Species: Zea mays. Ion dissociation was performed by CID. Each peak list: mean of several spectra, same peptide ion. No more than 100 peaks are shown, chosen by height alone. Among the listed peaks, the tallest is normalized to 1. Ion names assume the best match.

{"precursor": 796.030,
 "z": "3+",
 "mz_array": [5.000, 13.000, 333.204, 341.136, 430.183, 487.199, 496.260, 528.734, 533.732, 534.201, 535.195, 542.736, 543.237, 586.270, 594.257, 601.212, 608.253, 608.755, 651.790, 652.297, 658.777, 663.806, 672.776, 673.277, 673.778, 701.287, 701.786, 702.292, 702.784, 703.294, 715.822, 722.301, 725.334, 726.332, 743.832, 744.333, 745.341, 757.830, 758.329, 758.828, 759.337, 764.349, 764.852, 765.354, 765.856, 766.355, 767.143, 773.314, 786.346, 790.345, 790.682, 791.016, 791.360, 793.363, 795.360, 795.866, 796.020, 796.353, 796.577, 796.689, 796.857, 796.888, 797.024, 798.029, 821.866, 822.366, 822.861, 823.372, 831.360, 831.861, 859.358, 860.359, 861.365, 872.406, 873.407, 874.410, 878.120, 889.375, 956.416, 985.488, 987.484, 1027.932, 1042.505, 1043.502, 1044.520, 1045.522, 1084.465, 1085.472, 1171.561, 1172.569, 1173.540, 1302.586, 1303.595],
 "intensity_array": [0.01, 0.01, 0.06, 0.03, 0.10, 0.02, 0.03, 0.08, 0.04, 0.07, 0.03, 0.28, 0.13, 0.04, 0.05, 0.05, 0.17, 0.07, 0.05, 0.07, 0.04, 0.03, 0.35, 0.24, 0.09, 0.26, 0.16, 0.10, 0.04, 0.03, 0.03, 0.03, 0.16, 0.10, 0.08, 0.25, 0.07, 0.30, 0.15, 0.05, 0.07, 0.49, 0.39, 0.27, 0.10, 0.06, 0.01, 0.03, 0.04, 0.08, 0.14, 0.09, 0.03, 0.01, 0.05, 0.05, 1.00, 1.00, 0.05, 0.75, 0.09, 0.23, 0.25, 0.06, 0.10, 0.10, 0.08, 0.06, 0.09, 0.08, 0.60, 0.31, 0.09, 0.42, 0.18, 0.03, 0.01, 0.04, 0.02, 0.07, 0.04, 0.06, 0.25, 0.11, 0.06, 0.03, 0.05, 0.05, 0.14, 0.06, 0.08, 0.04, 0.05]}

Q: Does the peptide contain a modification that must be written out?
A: No, none.

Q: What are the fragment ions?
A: 333.204 y3 +SVK; 496.260 y4 +Y; 725.334 y6 +DN; 872.406 y7 +F; 985.488 y8 +I; 1042.505 y9 +G; 1171.561 y10 +E; 586.270 y10^2; 1302.586 y11 +M; 651.790 y11^2; 715.822 y12^2 +Q; 764.349 y13^2 +P; 821.866 y14^2 +D; 534.201 b5; 744.333 b7 +PI; 859.358 b8 +D; 430.183 b8^2; 956.416 b9 +P; 1084.465 b10 +Q; 542.736 b10^2; 608.253 b11^2 +M; 672.776 b12^2 +E; 701.287 b13^2 +G; 757.830 b14^2 +I; 831.360 b15^2 +F; 533.732 b10-H2O^2; 790.345 prec-NH3^3; 796.020 prec^3; 341.136 int. DPQ; 543.237 b10^2 M+1; 608.755 b11^2 M+1; 652.297 y11^2 M+1; 673.277 b12^2 M+1; 673.778 b12^2 M+2; 701.786 b13^2 M+1; 702.292 b13^2 M+2; 702.784 b13^2 M+3; 726.332 y6 M+1; 745.341 b7 M+1; 758.329 b14^2 M+1; 758.828 b14^2 M+2; 759.337 b14^2 M+3; 764.852 y13^2 M+1; 765.354 y13^2 M+2; 765.856 y13^2 M+3; 790.682 prec-NH3^3 M+1; 791.016 prec-NH3^3 M+2; 791.360 prec-NH3^3 M+3; 796.353 prec^3 M+1; 796.689 prec^3 M+2; 797.024 prec^3 M+3; 822.366 y14^2 M+1; 822.861 y14^2 M+2; 823.372 y14^2 M+3; 831.861 b15^2 M+1; 860.359 b8 M+1; 861.365 b8 M+2; 873.407 y7 M+1; 874.410 y7 M+2; 1043.502 y9 M+1; 1044.520 y9 M+2; 1045.522 y9 M+3; 1085.472 b10 M+1; 1172.569 y10 M+1; 1303.595 y11 M+1

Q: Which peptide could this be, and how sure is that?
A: HHSGDPIDPQMEGIFDNYSVK
Confidence in the match: 0.99

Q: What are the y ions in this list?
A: y3, y4, y6, y7, y8, y9, y10, y11, y12, y13 and y14.